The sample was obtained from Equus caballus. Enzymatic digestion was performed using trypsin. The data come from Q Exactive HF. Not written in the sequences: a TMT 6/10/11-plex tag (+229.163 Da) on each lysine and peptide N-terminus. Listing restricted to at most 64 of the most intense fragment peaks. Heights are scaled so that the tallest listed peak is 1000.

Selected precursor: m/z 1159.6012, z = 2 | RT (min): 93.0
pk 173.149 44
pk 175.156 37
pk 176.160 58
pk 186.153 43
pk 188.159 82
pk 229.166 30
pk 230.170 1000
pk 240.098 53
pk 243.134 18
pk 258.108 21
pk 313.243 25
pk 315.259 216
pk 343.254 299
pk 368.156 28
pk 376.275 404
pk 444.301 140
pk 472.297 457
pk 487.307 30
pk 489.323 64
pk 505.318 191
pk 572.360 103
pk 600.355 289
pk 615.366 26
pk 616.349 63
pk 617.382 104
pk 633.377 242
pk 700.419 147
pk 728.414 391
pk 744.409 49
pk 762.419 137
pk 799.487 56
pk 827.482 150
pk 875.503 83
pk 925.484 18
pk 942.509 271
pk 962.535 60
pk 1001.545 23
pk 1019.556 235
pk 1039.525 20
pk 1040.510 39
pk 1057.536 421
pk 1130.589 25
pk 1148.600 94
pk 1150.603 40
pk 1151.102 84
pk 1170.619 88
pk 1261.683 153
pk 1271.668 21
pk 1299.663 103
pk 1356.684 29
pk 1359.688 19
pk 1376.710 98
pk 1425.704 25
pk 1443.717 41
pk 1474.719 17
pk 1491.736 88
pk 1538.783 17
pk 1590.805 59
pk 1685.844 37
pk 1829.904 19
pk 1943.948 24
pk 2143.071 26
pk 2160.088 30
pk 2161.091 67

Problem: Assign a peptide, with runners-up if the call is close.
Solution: LEQQVDDLEGSLEQEK
Est. probability: 0.99

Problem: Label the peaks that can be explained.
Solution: 376.275 -> y1, 505.318 -> y2, 633.377 -> y3, 762.419 -> y4, 875.503 -> y5, 962.535 -> y6, 1019.556 -> y7, 1148.600 -> y8, 1261.683 -> y9, 1376.710 -> y10, 1491.736 -> y11, 1590.805 -> y12, 343.254 -> b1, 472.297 -> b2, 600.355 -> b3, 728.414 -> b4, 827.482 -> b5, 942.509 -> b6, 1057.536 -> b7, 1170.619 -> b8, 1299.663 -> b9, 1356.684 -> b10, 1443.717 -> b11, 1685.844 -> b13, 487.307 -> y2-18, 615.366 -> y3-18, 616.349 -> y3-17, 744.409 -> y4-18, 1001.545 -> y7-18, 1130.589 -> y8-18, 1359.688 -> y10-17, 1474.719 -> y11-17, 1829.904 -> y14-17, 925.484 -> b6-17, 1039.525 -> b7-18, 1040.510 -> b7-17, 1425.704 -> b11-18, 1538.783 -> b12-18, 315.259 -> a1, 444.301 -> a2, 572.360 -> a3, 700.419 -> a4, 799.487 -> a5, 1271.668 -> a9, 1150.603 -> parent-18(2+), 1151.102 -> parent-17(2+), 240.098 -> EQ-18 internal, 243.134 -> LE internal, 258.108 -> EQ internal, 230.170 -> cleaved tag

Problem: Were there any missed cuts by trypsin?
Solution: No site was missed.

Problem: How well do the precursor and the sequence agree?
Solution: Theoretical m/z = 1159.6100, thus error = -7.6 ppm.